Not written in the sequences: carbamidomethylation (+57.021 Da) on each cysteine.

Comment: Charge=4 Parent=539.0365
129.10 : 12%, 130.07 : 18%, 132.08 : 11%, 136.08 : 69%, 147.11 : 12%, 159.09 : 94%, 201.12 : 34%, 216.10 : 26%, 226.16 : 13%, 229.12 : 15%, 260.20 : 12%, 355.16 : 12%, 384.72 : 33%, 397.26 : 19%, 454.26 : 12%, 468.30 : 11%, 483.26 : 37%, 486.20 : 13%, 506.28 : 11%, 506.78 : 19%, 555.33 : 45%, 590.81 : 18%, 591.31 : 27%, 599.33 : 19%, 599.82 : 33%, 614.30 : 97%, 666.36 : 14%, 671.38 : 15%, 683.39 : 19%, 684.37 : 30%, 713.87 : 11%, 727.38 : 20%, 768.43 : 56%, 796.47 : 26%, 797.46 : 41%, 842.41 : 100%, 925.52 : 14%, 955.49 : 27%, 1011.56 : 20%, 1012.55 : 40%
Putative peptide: KPQEMIDIWSQLQSAHLK picked at isotope +1
P(correct): 45%
Also possible: KPQEMIDIWSQ(+0.98)LQSAHLK (30%); KPQEMIDIWSQLQ(+0.98)SAHLK (10%)
Protein: N-acetyllactosaminide beta-1,3-N-acetylglucosaminyltransferase 2 (B3GNT2, Q9NY97)
Marked peaks, assuming the first: 129.10 (y1-H2O), 147.11 (y1), 159.09 (immonium W), 201.12 (int ID-CO), 216.10 (int SQ), 226.16 (b2), 229.12 (int ID), 260.20 (y2), 355.16 (int PQE), 397.26 (y3), 454.26 (y8-NH3++), 468.30 (y4), 483.26 (b4), 486.20 (int PQEM), 506.28 (y9++), 555.33 (y5), 590.81 (y10-NH3++), 599.33 (y10++), 614.30 (b5), 666.36 (y6-NH3), 683.39 (y6), 727.38 (b6), 796.47 (y7), 842.41 (b7), 955.49 (b8), 1011.56 (y9)

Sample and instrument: Organism of origin: Homo sapiens. enzyme=trypsin. The fragmentation method was HCD.